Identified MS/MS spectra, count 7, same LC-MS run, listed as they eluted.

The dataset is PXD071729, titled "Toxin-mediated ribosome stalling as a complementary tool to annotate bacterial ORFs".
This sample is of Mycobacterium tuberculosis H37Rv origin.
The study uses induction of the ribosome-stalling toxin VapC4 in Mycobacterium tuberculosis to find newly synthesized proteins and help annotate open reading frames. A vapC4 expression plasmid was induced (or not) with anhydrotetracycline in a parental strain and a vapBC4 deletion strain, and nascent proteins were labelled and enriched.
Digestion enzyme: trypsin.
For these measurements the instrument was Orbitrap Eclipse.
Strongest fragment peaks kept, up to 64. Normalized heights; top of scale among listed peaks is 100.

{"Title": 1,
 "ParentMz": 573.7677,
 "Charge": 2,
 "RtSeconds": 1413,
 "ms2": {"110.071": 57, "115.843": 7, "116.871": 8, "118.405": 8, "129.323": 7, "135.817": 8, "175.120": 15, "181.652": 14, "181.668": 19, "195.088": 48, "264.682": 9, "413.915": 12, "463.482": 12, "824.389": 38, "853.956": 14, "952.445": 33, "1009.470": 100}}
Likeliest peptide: HGQSYGNVER 0.90
Modifications: none
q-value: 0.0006
Measured neutral mass: 1145.521 Da
Fragment annotation: 175.12 = y1; 824.39 = y7; 952.45 = y8; 1009.47 = y9; 195.09 = b2; 110.07 = imm(H)

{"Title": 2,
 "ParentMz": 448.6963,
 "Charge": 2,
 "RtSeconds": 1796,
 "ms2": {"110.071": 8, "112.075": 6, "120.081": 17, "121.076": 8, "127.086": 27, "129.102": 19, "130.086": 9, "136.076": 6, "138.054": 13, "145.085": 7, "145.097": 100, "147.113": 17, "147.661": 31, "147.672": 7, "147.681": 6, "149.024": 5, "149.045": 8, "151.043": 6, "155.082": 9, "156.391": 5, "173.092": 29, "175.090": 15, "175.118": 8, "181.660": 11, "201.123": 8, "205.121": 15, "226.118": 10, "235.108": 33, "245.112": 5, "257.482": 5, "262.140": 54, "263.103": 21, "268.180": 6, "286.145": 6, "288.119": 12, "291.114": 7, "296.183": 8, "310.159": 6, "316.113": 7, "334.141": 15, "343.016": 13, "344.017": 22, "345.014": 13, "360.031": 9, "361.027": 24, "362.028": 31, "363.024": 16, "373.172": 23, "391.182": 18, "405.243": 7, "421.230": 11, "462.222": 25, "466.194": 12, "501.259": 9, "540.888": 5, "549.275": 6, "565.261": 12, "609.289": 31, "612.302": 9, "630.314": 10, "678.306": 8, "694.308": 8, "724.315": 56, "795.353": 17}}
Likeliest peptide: AMEVGM(+15.99)DK 0.90
Modifications: oxidation on M6
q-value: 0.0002
Measured neutral mass: 895.378 Da
Fragment annotation: 147.11 = y1; 262.14 = y2; 466.19 = y4; 565.26 = y5; 694.31 = y6; 129.10 = y1-18; 130.09 = y1-17; 245.11 = y2-17; 630.31 = y6-64; 175.09 = a2

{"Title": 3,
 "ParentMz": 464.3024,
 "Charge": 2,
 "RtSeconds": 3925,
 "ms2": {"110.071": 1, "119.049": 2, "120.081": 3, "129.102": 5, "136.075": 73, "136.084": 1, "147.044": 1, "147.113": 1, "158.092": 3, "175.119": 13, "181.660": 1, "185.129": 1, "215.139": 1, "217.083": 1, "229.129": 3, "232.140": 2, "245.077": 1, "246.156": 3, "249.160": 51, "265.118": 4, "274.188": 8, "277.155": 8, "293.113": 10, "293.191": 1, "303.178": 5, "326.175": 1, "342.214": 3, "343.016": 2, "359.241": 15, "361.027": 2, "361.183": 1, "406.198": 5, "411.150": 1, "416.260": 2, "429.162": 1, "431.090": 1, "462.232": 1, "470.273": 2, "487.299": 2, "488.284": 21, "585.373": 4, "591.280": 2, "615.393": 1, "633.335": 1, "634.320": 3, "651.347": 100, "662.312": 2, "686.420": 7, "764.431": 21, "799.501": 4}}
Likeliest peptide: KLALIDVR 0.90
Modifications: none
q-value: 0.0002
Measured neutral mass: 926.590 Da
Fragment annotation: 175.12 = y1; 274.19 = y2; 686.42 = y6; 799.50 = y7; 158.09 = y1-17
Apparently also in the isolation window: YLYEIAR [z=2] - 246.16 = y2; 277.16 = b2; 359.24 = y3; 488.28 = y4; 651.35 = y5; 764.43 = y6

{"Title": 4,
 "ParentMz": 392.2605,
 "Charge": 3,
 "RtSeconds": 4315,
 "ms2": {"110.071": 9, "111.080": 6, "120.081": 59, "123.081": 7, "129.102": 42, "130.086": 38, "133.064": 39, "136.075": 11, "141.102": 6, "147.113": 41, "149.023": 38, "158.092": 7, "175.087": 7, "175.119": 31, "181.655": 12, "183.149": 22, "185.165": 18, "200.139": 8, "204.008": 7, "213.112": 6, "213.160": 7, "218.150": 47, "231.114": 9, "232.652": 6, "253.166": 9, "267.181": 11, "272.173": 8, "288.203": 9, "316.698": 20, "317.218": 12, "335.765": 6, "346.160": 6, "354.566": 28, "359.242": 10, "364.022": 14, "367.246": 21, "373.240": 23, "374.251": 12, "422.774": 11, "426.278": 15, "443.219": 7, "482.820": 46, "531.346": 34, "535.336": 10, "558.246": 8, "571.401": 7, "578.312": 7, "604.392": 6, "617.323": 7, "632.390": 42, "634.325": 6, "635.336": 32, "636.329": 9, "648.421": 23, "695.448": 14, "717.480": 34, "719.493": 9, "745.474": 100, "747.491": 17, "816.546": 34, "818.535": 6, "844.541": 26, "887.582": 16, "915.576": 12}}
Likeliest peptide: LPIRPPALVAK 0.99
Modifications: none
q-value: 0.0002
Measured neutral mass: 1173.760 Da
Fragment annotation: 147.11 = y1; 218.15 = y2; 317.22 = y3; 695.45 = y7; 426.28 = y8^2; 482.82 = y9^2; 531.35 = y10^2; 354.57 = y10^3; 745.47 = b7; 373.24 = b7^2; 129.10 = y1-18; 130.09 = y1-17; 200.14 = y2-18; 183.15 = a2; 717.48 = a7; 367.25 = internal-PIR; 632.39 = internal-PIRPPA

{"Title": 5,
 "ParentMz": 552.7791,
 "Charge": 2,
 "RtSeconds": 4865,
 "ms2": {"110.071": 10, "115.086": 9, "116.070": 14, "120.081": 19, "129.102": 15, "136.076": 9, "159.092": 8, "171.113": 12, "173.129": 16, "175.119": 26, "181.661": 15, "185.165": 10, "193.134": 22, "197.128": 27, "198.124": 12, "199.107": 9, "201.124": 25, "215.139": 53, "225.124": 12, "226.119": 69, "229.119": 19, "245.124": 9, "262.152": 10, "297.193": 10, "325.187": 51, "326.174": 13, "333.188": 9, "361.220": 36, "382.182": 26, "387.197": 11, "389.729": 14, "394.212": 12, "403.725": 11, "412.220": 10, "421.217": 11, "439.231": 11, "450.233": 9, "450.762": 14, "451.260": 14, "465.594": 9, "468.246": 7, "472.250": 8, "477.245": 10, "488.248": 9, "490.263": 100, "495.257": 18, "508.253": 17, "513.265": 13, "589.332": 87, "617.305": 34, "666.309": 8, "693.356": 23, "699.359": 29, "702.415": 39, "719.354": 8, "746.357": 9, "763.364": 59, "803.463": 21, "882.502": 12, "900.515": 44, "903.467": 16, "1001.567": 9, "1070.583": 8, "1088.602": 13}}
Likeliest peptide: LDIPSWM(+15.99)AR 0.90
Modifications: oxidation on M7
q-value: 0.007
Measured neutral mass: 1103.544 Da
Fragment annotation: 175.12 = y1; 666.31 = y5; 763.36 = y6; 382.18 = y6^2; 229.12 = b2; 699.36 = y6-64; 201.12 = a2; 159.09 = imm(W)

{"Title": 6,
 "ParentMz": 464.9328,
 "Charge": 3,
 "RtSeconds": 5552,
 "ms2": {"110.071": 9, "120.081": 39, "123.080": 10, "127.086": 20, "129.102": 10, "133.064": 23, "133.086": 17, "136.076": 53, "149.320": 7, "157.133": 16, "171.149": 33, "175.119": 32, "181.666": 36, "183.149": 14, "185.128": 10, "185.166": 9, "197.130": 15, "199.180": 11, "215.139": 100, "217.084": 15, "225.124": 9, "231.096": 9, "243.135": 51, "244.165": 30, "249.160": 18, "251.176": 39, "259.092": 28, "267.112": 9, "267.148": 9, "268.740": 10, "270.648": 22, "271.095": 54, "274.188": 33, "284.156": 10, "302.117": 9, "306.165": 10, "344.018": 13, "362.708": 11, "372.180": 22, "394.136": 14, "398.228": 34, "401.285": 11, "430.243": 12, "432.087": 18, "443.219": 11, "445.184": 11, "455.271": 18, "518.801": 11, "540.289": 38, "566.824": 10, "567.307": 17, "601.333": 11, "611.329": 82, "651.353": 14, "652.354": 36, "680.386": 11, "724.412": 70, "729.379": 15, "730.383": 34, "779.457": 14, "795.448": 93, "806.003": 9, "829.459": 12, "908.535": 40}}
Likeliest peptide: LEELLALAHEVR 0.99
Modifications: none
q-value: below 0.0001
Measured neutral mass: 1391.777 Da
Fragment annotation: 175.12 = y1; 274.19 = y2; 540.29 = y4; 270.65 = y4^2; 611.33 = y5; 306.17 = y5^2; 724.41 = y6; 362.71 = y6^2; 795.45 = y7; 398.23 = y7^2; 908.54 = y8; 243.14 = b2; 372.18 = b3; 566.82 = y10-18^2; 225.12 = b2-18; 215.14 = a2; 157.13 = internal-LA-28; 185.13 = internal-LA; 231.10 = internal-EE-28; 259.09 = internal-EE; 267.11 = internal-HE; 110.07 = imm(H)

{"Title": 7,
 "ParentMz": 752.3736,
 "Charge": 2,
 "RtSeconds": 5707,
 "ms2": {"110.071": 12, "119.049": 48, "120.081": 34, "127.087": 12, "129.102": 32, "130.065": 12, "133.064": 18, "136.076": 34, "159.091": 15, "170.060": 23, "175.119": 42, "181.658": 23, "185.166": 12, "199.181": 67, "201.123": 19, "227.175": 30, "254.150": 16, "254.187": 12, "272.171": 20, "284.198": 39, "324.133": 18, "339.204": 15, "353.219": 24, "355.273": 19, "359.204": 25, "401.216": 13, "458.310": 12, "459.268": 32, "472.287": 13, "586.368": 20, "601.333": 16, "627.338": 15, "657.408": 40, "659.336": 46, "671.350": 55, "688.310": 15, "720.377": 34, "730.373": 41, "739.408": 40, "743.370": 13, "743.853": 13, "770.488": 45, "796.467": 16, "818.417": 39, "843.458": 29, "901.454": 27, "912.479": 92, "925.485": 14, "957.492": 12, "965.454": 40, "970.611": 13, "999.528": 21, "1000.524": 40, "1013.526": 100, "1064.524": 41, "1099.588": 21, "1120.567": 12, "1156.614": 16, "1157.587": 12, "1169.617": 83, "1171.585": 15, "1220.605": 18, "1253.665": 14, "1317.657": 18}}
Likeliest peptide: WPGVVM(+15.99)FPDAGGVR 0.99
Modifications: oxidation on M6
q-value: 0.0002
Measured neutral mass: 1502.733 Da
Fragment annotation: 175.12 = y1; 459.27 = y5; 671.35 = y7; 818.42 = y8; 965.45 = y9; 1064.52 = y10; 1220.61 = y12; 1317.66 = y13; 659.34 = y13^2; 901.45 = y9-64; 1000.52 = y10-64; 1099.59 = y11-64; 1156.61 = y12-64; 1253.67 = y13-64; 627.34 = y13-64^2; 720.38 = precursor-64^2; 743.37 = precursor-18^2; 254.15 = internal-PGV; 353.22 = internal-PGVV; 120.08 = imm(F); 159.09 = imm(W)